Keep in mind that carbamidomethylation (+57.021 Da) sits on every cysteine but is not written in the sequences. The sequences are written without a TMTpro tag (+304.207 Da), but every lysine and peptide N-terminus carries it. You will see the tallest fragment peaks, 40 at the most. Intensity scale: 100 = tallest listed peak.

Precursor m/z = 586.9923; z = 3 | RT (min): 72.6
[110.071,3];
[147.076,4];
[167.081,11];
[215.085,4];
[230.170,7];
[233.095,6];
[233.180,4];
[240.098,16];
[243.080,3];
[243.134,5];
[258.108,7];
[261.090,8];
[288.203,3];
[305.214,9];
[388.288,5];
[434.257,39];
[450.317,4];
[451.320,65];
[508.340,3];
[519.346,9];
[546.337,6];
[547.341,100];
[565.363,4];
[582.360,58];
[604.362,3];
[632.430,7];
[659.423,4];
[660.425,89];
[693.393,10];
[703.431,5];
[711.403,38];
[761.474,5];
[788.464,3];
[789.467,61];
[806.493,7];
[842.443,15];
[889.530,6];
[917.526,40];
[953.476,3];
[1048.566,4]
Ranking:
#1 EIIEQMEMK (0.99)
PTMs: only the fixed ones
Formula: C64[13C]14H133N13[15N]4O23S2
Monoisotopic mass: 1757.9553 Da
Backbone bonds with an ion: 8 of 8
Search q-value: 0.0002
Protein: Exocyst complex component 5 (Exoc5, P97878)
Precursor neutral mass: 1757.955 Da
Residues whose order the peaks leave open: none
Matched peaks:
  233.10 internal ME-CO
  240.10 internal EQ-H2O
  243.08 internal ME-H2O
  243.13 internal IE
  258.11 internal EQ
  261.09 internal ME
  305.21 intact tag
  434.26 b1+
  451.32 y1+
  519.35 a2+
  547.34 b2+
  582.36 y2+
  632.43 a3+
  660.43 b3+
  693.39 y3-H2O+
  711.40 y3+
  761.47 a4+
  789.47 b4+
  842.44 y4+
  889.53 a5+
  917.53 b5+
  953.48 y5-NH3+
  1048.57 b6+

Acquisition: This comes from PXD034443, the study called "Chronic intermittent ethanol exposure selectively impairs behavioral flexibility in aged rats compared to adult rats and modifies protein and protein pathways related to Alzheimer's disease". The sample was sourced from Rattus norvegicus. Experimental condition: material: hippocampus; time: aged (70 weeks old at start); tmt mix: ethanol gavage and water gavage rats; fraction: 22. The protein sample was treated with trypsin for digestion. Mass spectrometer used: Q Exactive HF.